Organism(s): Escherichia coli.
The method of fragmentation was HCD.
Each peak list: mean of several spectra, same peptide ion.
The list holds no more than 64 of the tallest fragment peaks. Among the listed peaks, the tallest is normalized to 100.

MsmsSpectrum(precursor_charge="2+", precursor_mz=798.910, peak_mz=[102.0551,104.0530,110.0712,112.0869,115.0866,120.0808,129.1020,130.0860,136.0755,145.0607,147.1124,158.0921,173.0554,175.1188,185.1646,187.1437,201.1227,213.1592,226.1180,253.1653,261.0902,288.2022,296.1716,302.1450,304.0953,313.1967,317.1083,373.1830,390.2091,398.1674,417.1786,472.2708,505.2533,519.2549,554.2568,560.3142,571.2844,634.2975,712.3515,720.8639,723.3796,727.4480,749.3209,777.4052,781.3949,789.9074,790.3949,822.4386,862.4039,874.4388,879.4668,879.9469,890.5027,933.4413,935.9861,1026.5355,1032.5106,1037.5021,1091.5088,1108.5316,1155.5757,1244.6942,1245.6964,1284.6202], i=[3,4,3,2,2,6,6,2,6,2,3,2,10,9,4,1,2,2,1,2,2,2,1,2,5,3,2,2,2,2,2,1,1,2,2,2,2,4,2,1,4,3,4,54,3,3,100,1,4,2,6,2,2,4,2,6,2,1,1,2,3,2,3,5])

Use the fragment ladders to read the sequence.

A neutral mass of 1595.805 Da follows from the precursor at m/z 798.910 with charge 2+.

y ions, from the C-terminus, starting at water plus a proton (19.018):
y1 175.1188: +156.1010 = R
y ion 390.2091: +215.0903 = tentatively N + T, or Q + S, order unknown
y ion 560.3142: +170.1051 = tentatively A + V, or G + L/I, order unknown
y ion 723.3796: +163.0654 = Y
y ion 822.4386: +99.0590 = V
y ion 879.4668: +57.0282 = G
y ion 1026.5355: +147.0687 = F
y ion 1155.5757: +129.0402 = E
y ion 1284.6202: +129.0445 = E
Final y -> MH+: 312.19 = maybe R + R

Stepping through the b ions from the N-terminus, beginning from a proton (1.007):
b2 313.1967: +312.1894 = maybe R + R
b4 571.2844: +258.0877 = maybe E + E
b ion 874.4388: +303.1544 = tentatively F + R, or M(+15.99) + R, order unknown
b ion 1037.5021: +163.0633 = Y
b ion 1108.5316: +71.0295 = A

Joining the ladders at b 1108.5316 and y 390.2091: 99.08 = V

Sequence with mass gaps: [gap 312.1894]EEFGVYAV[gap 215.0903]R.

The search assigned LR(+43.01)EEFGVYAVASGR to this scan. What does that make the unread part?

312.1894 Da is LR(+43.01), whose residues add up to 312.191.
215.0903 Da is ASG, whose residues add up to 215.091.
Total: 1595.806 Da calculated, 1595.805 Da from the precursor.

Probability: 0.99
Fragment annotation:
precursor-NH3²⁺ 790.3949
y1 175.1188
y10 1026.5355
immonium Y 136.0755
immonium F 120.0808
y9 879.4668
y12 1284.6202
y7 723.3796
y12-NH3²⁺ 634.2975
immonium E 102.0551
b2 313.1967
precursor-H2O²⁺ 789.9074
y11 1155.5757
y1-NH3 158.0921
y3-NH3 302.1450
b9 1108.5316
int. SG 145.0607
y4 390.2091
b4 571.2844
y6 560.3142
b7 874.4388
b4-NH3 554.2568
y4-NH3 373.1830
b8²⁺ 519.2549
immonium R-NH3 112.0869
y8 822.4386
b8 1037.5021
b2-NH3 296.1716
b9-NH3 1091.5088
y10-NH3²⁺ 505.2533